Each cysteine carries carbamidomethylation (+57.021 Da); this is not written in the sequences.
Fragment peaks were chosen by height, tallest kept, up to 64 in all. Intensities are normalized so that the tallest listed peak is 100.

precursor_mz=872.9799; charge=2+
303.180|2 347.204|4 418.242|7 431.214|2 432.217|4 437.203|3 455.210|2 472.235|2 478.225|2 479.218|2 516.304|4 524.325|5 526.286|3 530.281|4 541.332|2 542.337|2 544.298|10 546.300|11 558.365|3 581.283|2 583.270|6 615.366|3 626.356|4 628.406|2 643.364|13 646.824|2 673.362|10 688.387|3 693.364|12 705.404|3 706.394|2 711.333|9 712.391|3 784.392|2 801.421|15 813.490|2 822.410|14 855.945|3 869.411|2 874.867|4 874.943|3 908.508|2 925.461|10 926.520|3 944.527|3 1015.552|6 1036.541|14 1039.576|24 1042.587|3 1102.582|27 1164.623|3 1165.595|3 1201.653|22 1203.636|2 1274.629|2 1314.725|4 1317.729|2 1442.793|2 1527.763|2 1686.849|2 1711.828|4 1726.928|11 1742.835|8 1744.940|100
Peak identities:
303.180,y2 +QR
432.217,y3 +E
673.362,y5 +QL
801.421,y6 +Q
1015.552,y7 +K(+86.04)
1102.582,y8 +S
1201.653,y9 +V
1314.725,y10 +L
431.214,b4
544.298,b5 +L
643.364,b6 +V
944.527,b8 +SK(+86.04)
1442.793,b12
784.392,y6-NH3
526.286,b5-H2O
712.391,b7-H2O
926.520,b8-H2O
516.304,a5
1744.940,precursor
Sequence: LTDTLVSK(+86.04)QQLEQR
P(correct): 90%
Modifications: hydroxyisobutyrylation on K8
Theoretical neutral mass: 1743.9367 Da
Mass error: +4.9 ppm
Bond coverage: 8 of 13
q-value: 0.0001
Protein: Kinectin (Ktn1, Q61595)
Protein positions: 539-552
Measured neutral mass: 1743.945 Da
Residues the ladder does not order: L1-T4, Q10-L11, Q13-R14

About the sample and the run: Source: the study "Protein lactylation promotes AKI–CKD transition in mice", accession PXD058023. Source organism: Mus musculus. Experimental condition: material: kidney. Peptides were generated by digestion with trypsin. Data acquired on timsTOF Pro. Fragments with a clear isotope pattern were recalculated as singly charged ions.